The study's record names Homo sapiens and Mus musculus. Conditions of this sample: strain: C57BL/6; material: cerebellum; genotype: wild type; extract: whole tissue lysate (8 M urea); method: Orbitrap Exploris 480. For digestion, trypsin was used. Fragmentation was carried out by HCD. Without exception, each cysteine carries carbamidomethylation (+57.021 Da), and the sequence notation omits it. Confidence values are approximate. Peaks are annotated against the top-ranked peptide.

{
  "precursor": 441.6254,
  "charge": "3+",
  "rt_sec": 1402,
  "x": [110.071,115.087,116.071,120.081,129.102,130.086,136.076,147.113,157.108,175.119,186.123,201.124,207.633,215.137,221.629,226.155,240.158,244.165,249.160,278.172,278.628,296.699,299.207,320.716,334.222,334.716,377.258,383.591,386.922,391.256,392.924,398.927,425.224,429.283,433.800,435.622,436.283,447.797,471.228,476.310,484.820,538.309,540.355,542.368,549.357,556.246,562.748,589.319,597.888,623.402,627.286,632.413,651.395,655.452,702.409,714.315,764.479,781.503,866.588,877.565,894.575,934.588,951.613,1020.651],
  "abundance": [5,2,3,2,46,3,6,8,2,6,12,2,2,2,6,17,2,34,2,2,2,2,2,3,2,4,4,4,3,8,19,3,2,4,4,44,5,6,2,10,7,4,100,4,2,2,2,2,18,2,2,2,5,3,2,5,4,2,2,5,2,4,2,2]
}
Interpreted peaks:
147.113 y1
244.165 y2
429.283 y4
542.368 y5
655.452 y6
157.108 b2(2+)
221.629 b3(2+)
278.172 b4(2+)
334.716 b5(2+)
781.503 b6
391.256 b6(2+)
894.575 b7
447.797 b7(2+)
951.613 b8
476.310 b8(2+)
540.355 b9(2+)
129.102 y1-H2O
130.086 y1-NH3
226.155 y2-H2O
425.224 b3-NH3
538.309 b4-NH3
651.395 b5-NH3
764.479 b6-NH3
877.565 b7-NH3
934.588 b8-NH3
866.588 a7
435.622 precursor-H2O(3+)
186.123 internal-GK
299.207 internal-LGK
Best candidate: RRELILLGKPK
Confidence in the match: very high
Monoisotopic mass: 1321.8558 Da | Precursor mass error: -1.1 ppm | Explained intensity: 72% | Bonds covered: 9 of 10 | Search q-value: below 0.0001 | Organism: Mus musculus | Observed mass: 1321.854 Da